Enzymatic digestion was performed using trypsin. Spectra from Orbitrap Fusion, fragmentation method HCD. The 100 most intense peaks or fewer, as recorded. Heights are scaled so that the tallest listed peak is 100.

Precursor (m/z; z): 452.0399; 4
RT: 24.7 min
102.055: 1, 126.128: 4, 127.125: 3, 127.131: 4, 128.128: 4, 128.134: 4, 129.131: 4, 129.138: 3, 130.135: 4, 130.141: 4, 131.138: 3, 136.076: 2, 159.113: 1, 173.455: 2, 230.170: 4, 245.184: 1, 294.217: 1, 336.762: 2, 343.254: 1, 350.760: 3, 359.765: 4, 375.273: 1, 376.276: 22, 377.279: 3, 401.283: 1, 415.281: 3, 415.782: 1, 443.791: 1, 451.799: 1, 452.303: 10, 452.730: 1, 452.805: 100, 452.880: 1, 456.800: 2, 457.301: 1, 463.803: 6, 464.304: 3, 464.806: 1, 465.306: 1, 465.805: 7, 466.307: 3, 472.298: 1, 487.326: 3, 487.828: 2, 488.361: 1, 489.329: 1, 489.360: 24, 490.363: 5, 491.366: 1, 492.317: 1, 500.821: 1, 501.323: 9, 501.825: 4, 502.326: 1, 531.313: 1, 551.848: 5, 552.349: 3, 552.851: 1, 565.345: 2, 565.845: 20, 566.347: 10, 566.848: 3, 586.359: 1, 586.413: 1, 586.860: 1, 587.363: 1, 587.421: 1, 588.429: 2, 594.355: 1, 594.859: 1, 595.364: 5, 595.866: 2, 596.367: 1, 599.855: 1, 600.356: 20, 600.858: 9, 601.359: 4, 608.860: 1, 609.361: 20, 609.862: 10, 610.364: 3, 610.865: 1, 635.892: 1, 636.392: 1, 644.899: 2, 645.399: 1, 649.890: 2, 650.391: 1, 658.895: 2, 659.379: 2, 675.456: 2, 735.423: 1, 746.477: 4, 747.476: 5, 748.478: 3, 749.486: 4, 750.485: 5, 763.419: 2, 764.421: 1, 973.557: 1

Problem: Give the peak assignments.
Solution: 102.055: Imm-E, 126.128: reporter, 127.125: reporter, 127.131: reporter, 128.128: reporter, 128.134: reporter, 129.131: reporter, 129.138: reporter, 130.135: reporter, 130.141: reporter, 131.138: reporter, 230.170: cleaved tag, 245.184: y2++, 343.254: b1+, 350.760: b2++, 376.276: y1+, 377.279: y1+ 13C, 415.281: b3++, 415.782: b3++ 13C, 456.800: b4-H2O++, 457.301: b4-H2O++ 13C, 465.805: b4++, 466.307: b4++ 13C, 489.360: y2+, 490.363: y2+ 13C, 491.366: y2+ 13C2, 492.317: b5-H2O++, 501.323: b5++, 501.825: b5++ 13C, 502.326: b5++ 13C2, 565.845: b6++, 566.347: b6++ 13C, 566.848: b6++ 13C2, 588.429: y3+, 600.356: b7-H2O++, 600.858: b7-H2O++ 13C, 601.359: b7-H2O++ 13C2, 609.361: b7++, 609.862: b7++ 13C, 610.364: b7++ 13C2, 610.865: b7++ 13C3, 649.890: b8-H2O++, 650.391: b8-H2O++ 13C, 658.895: b8++, 675.456: y4+

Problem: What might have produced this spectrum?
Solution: [TMT6plex]-LK[TMT6plex]ETAESVLK[TMT6plex]
Est. probability: 0.99

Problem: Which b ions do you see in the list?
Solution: b1, b2, b3, b4, b5, b6, b7 and b8.

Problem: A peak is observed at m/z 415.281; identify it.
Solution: The ion at m/z 415.281 is b3++, corresponding to the first 3 residues (LKE), charge 2+.

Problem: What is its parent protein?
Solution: Heat shock 70 kDa protein 4 (HSPA4, P34932), residues 125 to 134.